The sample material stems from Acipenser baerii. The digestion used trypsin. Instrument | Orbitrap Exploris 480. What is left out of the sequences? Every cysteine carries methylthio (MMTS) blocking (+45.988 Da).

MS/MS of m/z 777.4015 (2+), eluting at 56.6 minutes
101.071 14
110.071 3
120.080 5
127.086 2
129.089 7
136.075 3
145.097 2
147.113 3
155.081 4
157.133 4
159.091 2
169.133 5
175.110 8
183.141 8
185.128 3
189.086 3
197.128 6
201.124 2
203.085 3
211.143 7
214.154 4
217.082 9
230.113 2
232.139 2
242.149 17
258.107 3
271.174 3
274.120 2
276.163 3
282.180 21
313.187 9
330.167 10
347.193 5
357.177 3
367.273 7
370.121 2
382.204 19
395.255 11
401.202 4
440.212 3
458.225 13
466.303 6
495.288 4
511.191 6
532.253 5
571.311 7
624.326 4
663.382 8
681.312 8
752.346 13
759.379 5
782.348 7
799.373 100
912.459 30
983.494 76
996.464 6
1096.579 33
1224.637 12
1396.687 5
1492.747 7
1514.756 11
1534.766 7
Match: TDIQIALPSGYYGR (prob. 99%)
Formula: C70H108N18O22
Calculated monoisotopic mass: 1552.7886 Da
Mass error: -0.1 ppm
Intensity explained: 65%
Precursor neutral mass: 1552.788 Da
Stretches of unproven order: T1-D2, P8-Y12, G13-R14
Peaks accounted for: [(799.373, "y7"), (983.494, "y9"), (1096.579, "y10"), (912.459, "y8"), (282.180, "int. ALP"), (242.149, "int. IQ"), (101.071, "immonium Q"), (458.225, "b4"), (1224.637, "y11"), (330.167, "b3"), (217.082, "b2"), (313.187, "int. QIA"), (571.311, "b5"), (211.143, "int. LP"), (782.348, "y7-NH3"), (157.133, "int. IA-CO"), (214.154, "int. IQ-CO"), (185.128, "int. IA"), (357.177, "int. DIQ"), (440.212, "b4-H2O"), (189.086, "a2"), (136.075, "immonium Y"), (232.139, "y2")]